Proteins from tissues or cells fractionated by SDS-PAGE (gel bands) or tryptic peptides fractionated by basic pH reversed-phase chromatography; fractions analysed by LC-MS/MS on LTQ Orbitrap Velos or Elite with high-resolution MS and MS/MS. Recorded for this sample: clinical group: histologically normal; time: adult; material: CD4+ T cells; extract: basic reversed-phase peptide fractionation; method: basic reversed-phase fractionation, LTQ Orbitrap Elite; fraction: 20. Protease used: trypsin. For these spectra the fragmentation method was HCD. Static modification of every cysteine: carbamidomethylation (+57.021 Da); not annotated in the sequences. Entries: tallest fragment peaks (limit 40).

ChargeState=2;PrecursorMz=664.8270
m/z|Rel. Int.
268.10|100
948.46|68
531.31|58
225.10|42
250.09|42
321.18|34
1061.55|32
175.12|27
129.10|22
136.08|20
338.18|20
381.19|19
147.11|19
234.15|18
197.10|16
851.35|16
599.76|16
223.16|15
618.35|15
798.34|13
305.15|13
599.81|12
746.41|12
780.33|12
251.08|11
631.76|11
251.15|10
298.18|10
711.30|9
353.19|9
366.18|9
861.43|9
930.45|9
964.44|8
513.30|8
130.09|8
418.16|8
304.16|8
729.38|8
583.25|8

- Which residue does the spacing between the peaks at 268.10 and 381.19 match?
  The gap comes to 113.09. The residue that fits is leucine or isoleucine (L/I), residue mass 113.08.

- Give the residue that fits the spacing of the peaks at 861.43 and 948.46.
  The observed gap, 87.03, agrees with the residue mass of serine (S), 87.03.

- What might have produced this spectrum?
  (carb)-SHISDQSPLSSK [0.99]

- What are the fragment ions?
  147.11: y1; 234.15: y2; 321.18: y3; 531.31: y5; 618.35: y6; 746.41: y7; 861.43: y8; 948.46: y9; 1061.55: y10; 599.81: y11^2; 268.10: b2; 381.19: b3; 583.25: b5; 711.30: b6; 798.34: b7; 129.10: y1-18; 130.09: y1-17; 513.30: y5-18; 729.38: y7-17; 930.45: y9-18; 250.09: b2-18; 780.33: b7-18; 353.19: a3; 223.16: int. HI-28; 251.15: int. HI; 298.18: int. SPL; 338.18: int. HIS; 418.16: int. SDQS